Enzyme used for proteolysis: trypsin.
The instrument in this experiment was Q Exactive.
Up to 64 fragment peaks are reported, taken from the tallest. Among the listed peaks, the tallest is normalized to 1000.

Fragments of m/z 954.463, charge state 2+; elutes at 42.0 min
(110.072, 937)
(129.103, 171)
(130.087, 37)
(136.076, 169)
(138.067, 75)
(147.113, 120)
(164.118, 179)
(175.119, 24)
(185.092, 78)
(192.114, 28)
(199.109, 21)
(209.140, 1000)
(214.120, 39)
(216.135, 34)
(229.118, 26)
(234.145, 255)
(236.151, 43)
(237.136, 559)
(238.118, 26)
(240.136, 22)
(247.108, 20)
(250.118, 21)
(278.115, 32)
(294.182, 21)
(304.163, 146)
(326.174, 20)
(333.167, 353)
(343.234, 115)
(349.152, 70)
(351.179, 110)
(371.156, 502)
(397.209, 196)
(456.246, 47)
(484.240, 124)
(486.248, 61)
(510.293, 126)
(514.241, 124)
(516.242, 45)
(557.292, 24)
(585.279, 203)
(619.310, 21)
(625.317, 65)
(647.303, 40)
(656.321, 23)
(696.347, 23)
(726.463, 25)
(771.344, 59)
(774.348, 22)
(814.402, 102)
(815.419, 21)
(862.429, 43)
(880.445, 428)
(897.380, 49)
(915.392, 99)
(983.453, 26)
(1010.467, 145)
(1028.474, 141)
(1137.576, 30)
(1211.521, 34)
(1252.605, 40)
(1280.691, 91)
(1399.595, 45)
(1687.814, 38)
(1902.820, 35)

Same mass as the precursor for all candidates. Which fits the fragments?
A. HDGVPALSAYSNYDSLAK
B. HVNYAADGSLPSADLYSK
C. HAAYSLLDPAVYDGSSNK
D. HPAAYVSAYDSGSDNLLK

Pick B, HVNYAADGSLPSADLYSK. In terms of matched b and y ions, the counts are 2 for A, 17 for B, 1 for C and 1 for D.

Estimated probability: 0.99
Ions assigned: {"110.072": "imm(H)", "129.103": "y1-H2O", "130.087": "y1-NH3", "136.076": "imm(Y)", "147.113": "y1", "185.092": "internal-PS", "209.140": "a2", "214.120": "internal-VN", "216.135": "y2-H2O", "229.118": "internal-DL", "234.145": "y2", "237.136": "b2", "250.118": "internal-NY-CO", "278.115": "internal-NY", "333.167": "b3-H2O", "349.152": "internal-NYA", "351.179": "b3", "371.156": "internal-PSAD", "397.209": "y3", "484.240": "internal-PSADL", "486.248": "a4", "510.293": "y4", "514.241": "b4", "585.279": "b5", "625.317": "y5", "647.303": "internal-PSADLY", "656.321": "b6", "696.347": "y6", "771.344": "b7", "862.429": "y8-H2O", "880.445": "y8", "897.380": "b9-H2O", "915.392": "b9", "1010.467": "b10-H2O", "1028.474": "b10", "1137.576": "y11", "1252.605": "y12"}